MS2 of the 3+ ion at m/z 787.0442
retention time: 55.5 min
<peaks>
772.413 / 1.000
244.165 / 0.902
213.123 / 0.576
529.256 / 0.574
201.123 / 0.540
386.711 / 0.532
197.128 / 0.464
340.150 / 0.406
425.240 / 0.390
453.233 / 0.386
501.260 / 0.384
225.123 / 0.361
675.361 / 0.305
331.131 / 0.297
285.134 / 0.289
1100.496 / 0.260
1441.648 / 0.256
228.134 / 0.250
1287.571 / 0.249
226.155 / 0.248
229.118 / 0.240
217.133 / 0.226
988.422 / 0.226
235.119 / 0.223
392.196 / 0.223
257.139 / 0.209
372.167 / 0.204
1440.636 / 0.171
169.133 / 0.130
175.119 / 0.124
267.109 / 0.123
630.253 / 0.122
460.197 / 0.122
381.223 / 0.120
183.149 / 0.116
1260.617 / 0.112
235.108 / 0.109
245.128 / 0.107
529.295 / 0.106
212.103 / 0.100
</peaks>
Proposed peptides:
* [Gln->pyro-Glu]-QLDLFSFHEEGPGFPFFHPK, probability 90%
Modifications: cyclisation to pyroglutamate on the N-terminus
Molecular formula: C116H151N25O29
Monoisotopic mass: 2358.1110 Da
Precursor mass error: -0.1 ppm
Intensity explained: 76%
Backbone bonds with an ion: 9 of 19
From protein: Threonine--tRNA ligase (thrS, A0A8D5A1Y9)
Position in protein: 249-268
Order not fixed by the main ion series: Q1-L2, F5-E9, E10-G13, P19-K20
Annotation: y2 at 244.165 | y3 at 381.223 | y5 at 675.361 | y6 at 772.413 | y6++ at 386.711 | b2 at 225.123 | b3 at 340.150 | b4 at 453.233 | b9 at 1100.496 | b13 at 1440.636 | y2-H2O at 226.155 | a2 at 197.128 | a4 at 425.240 | int(LD-CO) at 201.123 | int(GPG) at 212.103 | int(FP-CO) at 217.133 | int(LD) at 229.118 | int(FS) at 235.108 | int(HP) at 235.119 | int(FP) at 245.128 | int(FH-CO) at 257.139 | int(HE) at 267.109 | int(FH) at 285.134 | int(SFH) at 372.167 | int(FPF) at 392.196 | int(PFFH) at 529.256 | b13 13C at 1441.648

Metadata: Peptides were produced with trypsin as the protease. These are HCD spectra acquired on Q Exactive.